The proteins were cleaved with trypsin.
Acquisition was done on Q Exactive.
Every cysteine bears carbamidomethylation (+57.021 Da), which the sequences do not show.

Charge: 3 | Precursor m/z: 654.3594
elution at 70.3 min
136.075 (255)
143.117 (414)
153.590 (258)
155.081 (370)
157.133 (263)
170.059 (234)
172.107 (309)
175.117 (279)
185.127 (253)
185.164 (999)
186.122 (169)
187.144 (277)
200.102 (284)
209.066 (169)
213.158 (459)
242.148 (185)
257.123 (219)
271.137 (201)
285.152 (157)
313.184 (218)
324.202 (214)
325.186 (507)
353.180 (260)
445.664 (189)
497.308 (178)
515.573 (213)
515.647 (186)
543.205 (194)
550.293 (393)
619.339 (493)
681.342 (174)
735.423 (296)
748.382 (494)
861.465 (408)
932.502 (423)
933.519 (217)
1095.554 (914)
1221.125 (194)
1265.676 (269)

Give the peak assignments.
1095.554 (y9); 748.382 (y6); 619.339 (y5); 932.502 (y8); 861.465 (y7); 172.107 (a2); 200.102 (b2); 175.117 (y1); 1265.676 (y11); 157.133 (int LA-CO); 353.180 (b4-NH3); 136.075 (Y immonium); 185.127 (int LA); 257.123 (b3); 313.184 (int AAGI); 271.137 (int AAAG); 242.148 (int AGI)

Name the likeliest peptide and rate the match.
#1 QAGILAAAGIYALEHHVAR, confident

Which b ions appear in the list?
b2 and b3.

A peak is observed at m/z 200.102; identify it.
m/z: 200.102 | Ion: b2 | Description: the first 2 residues (QA), charge 1+

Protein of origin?
L-allo-threonine aldolase (ltaA, A0A0K2GAZ3), residues 233 to 251.